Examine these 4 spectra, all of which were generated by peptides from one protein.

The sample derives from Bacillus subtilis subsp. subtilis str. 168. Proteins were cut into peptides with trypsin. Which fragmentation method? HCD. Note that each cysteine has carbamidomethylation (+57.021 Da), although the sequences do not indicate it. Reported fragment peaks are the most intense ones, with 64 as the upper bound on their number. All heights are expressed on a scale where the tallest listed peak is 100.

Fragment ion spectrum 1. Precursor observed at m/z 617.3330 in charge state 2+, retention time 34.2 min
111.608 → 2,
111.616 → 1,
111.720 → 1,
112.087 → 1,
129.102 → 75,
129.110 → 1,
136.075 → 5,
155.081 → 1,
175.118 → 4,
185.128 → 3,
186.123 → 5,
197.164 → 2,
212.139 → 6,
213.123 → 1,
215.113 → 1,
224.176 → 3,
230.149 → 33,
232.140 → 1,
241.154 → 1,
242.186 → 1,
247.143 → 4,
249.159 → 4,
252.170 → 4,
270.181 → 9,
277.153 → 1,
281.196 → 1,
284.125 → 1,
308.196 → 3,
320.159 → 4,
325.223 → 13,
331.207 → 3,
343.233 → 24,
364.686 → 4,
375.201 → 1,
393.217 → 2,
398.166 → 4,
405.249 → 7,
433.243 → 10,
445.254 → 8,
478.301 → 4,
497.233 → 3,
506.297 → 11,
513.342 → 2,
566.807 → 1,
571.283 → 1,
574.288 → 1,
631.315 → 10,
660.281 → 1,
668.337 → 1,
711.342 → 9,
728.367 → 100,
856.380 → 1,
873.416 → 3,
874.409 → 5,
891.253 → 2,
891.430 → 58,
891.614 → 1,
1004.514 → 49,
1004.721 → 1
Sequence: TKIYPGENVGR
Confidence: very strong, 99%
Peak assignments:
175.118  y1 +R
232.140  y2 +G
331.207  y3 +V
445.254  y4 +N
574.288  y5 +E
631.315  y6 +G
728.367  y7 +P
364.686  y7^2+
891.430  y8 +Y
1004.514  y9 +I
566.807  y10^2+ +K
230.149  b2 +TK
343.233  b3 +I
506.297  b4 +Y
215.113  y2-NH3
711.342  y7-NH3
873.416  y8-H2O
874.409  y8-NH3
212.139  b2-H2O
213.123  b2-NH3
325.223  b3-H2O
478.301  a4
155.081  internal-PG
242.186  internal-KI
249.159  internal-IY-CO
277.153  internal-IY
284.125  internal-PGE
398.166  internal-PGEN
405.249  internal-KIY
497.233  internal-PGENV
112.087  Imm-R-NH3
136.075  Imm-Y

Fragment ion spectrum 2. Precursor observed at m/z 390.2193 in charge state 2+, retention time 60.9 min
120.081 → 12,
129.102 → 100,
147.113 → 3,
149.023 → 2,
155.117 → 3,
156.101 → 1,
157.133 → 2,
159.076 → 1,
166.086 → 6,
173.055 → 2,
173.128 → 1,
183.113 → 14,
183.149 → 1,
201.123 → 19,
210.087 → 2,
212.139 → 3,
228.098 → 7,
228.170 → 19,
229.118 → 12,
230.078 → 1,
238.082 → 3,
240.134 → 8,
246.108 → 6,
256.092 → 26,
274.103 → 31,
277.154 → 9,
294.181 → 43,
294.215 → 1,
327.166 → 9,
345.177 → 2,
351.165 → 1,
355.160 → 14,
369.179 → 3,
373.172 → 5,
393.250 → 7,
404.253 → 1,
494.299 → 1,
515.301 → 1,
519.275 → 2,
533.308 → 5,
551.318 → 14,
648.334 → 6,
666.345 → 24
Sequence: IDGTVKF
Confidence: very strong, 99%
Peak assignments:
166.086  y1 +F
294.181  y2 +K
393.250  y3 +V
494.299  y4 +T
551.318  y5 +G
666.345  y6 +D
229.118  b2 +ID
277.154  y2-NH3
533.308  y5-H2O
648.334  y6-H2O
369.179  b4-H2O
201.123  a2
256.092  internal-DGT-H2O
274.103  internal-DGT
373.172  internal-DGTV
120.081  Imm-F

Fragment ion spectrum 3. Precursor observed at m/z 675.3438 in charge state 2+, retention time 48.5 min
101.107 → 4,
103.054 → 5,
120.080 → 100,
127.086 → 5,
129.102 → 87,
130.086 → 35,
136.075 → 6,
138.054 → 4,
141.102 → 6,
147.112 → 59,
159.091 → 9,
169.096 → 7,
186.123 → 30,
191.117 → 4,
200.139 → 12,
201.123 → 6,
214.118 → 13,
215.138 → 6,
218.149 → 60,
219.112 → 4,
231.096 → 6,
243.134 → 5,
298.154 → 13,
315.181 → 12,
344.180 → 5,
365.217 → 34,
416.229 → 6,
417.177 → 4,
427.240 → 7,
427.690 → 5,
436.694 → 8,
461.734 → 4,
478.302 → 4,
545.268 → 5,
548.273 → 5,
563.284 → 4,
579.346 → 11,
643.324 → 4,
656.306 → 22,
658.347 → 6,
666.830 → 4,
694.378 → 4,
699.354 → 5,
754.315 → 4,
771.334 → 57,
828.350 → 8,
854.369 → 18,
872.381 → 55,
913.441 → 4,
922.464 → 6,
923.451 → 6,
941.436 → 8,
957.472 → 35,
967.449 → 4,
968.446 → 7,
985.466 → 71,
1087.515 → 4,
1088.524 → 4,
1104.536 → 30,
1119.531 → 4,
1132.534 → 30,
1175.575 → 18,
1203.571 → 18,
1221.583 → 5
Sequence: NVGRGGDDTLFAK
Confidence: very strong, 99%
Peak assignments:
147.112  y1 +K
218.149  y2 +A
365.217  y3 +F
478.302  y4 +L
579.346  y5 +T
694.378  y6 +D
923.451  y9 +GGD
214.118  b2 +NV
427.240  b4 +GR
656.306  b7 +GGD
771.334  b8 +D
872.381  b9 +T
436.694  b9^2+
985.466  b10 +L
1132.534  b11 +F
1203.571  b12 +A
129.102  y1-H2O
130.086  y1-NH3
200.139  y2-H2O
201.123  y2-NH3
1119.531  y11-NH3
754.315  b8-NH3
854.369  b9-H2O
427.690  b9-H2O^2+
967.449  b10-H2O
968.446  b10-NH3
186.123  a2
957.472  a10
1104.536  a11
1175.575  a12
666.830  prec-NH3^2+
191.117  internal-FA-CO
215.138  internal-TL
219.112  internal-FA
101.107  Imm-K
120.080  Imm-F

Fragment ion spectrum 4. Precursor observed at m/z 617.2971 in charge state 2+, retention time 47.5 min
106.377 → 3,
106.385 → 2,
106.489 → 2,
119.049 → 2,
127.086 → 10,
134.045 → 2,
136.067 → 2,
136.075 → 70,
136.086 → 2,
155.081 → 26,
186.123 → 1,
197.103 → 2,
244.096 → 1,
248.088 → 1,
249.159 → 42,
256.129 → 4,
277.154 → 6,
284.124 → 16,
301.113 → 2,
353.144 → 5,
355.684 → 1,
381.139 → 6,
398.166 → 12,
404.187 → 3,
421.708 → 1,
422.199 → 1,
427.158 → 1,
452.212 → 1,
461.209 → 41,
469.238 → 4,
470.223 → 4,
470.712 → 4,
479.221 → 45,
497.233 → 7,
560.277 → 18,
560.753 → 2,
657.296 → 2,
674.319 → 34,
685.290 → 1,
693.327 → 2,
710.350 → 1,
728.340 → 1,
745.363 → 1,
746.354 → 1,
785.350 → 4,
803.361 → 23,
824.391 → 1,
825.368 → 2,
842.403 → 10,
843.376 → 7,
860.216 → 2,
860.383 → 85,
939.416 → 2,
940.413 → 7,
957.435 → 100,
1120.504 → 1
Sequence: IYPGENVGRGGD
Confidence: very strong, 99%
Peak assignments:
134.045  y1 +D
248.088  y3 +GG
404.187  y4 +R
461.209  y5 +G
803.361  y8 +ENV
860.383  y9 +G
957.435  y10 +P
479.221  y10^2+
1120.504  y11 +Y
560.753  y11^2+
277.154  b2 +IY
560.277  b5 +PGE
674.319  b6 +N
785.350  y8-H2O
939.416  y10-H2O
940.413  y10-NH3
470.223  y10-H2O^2+
470.712  y10-NH3^2+
249.159  a2
127.086  internal-PG-CO
155.081  internal-PG
284.124  internal-PGE
301.113  internal-GEN
398.166  internal-PGEN
497.233  internal-PGENV
136.075  Imm-Y

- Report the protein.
  Large ribosomal subunit protein bL27 (rpmA, P05657).

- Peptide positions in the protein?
  TKIYPGENVGR (51-61), IYPGENVGRGGD (53-64), NVGRGGDDTLFAK (58-70), IDGTVKF (71-77).

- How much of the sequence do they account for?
  They cover 29% of the protein, 27 of its 94 residues.